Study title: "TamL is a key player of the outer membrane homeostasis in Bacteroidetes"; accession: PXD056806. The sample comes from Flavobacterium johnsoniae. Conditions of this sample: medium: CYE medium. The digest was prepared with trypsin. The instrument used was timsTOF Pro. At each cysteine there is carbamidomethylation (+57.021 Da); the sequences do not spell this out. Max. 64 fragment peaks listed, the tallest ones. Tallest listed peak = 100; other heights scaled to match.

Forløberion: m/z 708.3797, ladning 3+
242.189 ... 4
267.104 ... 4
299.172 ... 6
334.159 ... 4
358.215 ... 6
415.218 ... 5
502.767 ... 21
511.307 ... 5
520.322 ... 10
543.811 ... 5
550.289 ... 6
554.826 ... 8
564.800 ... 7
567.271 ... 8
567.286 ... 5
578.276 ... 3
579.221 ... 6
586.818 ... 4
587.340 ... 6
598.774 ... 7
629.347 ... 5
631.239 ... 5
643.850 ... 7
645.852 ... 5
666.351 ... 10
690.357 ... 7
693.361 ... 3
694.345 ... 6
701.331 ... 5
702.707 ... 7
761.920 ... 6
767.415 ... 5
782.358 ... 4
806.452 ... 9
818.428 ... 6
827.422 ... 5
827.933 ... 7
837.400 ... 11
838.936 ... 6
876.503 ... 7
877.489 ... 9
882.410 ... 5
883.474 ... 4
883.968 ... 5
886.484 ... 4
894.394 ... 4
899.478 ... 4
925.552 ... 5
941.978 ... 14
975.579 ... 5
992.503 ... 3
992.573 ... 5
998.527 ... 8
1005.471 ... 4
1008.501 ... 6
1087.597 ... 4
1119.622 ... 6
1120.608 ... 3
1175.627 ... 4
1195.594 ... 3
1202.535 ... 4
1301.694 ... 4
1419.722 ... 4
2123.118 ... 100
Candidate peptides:
#1 KLDLAYYHELALNEFRK, near certain, 99%
Mods: none; Molecular formula: C99H151N25O27; Calculated monoisotopic mass: 2122.1211 Da; Precursor mass error: -1.8 ppm; Explained intensity: 18%; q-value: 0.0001; Precursor neutral mass: 2122.117 Da; Stretches of unproven order: K1-L2, A5-Y6, Y7-H8, N13-K17
Fragment assignments:
242.189 ... 4 b2
267.104 ... 4 ?
299.172 ... 6 ?
334.159 ... 4 ?
358.215 ... 6 ?
415.218 ... 5 ?
502.767 ... 21 b8^2
511.307 ... 5 ?
520.322 ... 10 ?
543.811 ... 5 ?
550.289 ... 6 ?
554.826 ... 8 ?
564.800 ... 7 ?
567.271 ... 8 ?
567.286 ... 5 b9^2
578.276 ... 3 ?
579.221 ... 6 ?
586.818 ... 4 ?
587.340 ... 6 ?
598.774 ... 7 ?
629.347 ... 5 ?
631.239 ... 5 ?
643.850 ... 7 ?
645.852 ... 5 ?
666.351 ... 10 ?
690.357 ... 7 ?
693.361 ... 3 y5
694.345 ... 6 ?
701.331 ... 5 ?
702.707 ... 7 parent-NH3^3
761.920 ... 6 ?
767.415 ... 5 ?
782.358 ... 4 ?
806.452 ... 9 y6
818.428 ... 6 y13-H2O^2
827.422 ... 5 y13^2
827.933 ... 7 ?
837.400 ... 11 ?
838.936 ... 6 ?
876.503 ... 7 ?
877.489 ... 9 y7
882.410 ... 5 ?
883.474 ... 4 ?
883.968 ... 5 y14^2
886.484 ... 4 ?
894.394 ... 4 ?
899.478 ... 4 ?
925.552 ... 5 ?
941.978 ... 14 ?
975.579 ... 5 ?
992.503 ... 3 ?
992.573 ... 5 ?
998.527 ... 8 ?
1005.471 ... 4 ?
1008.501 ... 6 ?
1087.597 ... 4 ?
1119.622 ... 6 y9
1120.608 ... 3 ?
1175.627 ... 4 ?
1195.594 ... 3 ?
1202.535 ... 4 ?
1301.694 ... 4 ?
1419.722 ... 4 y11
2123.118 ... 100 ?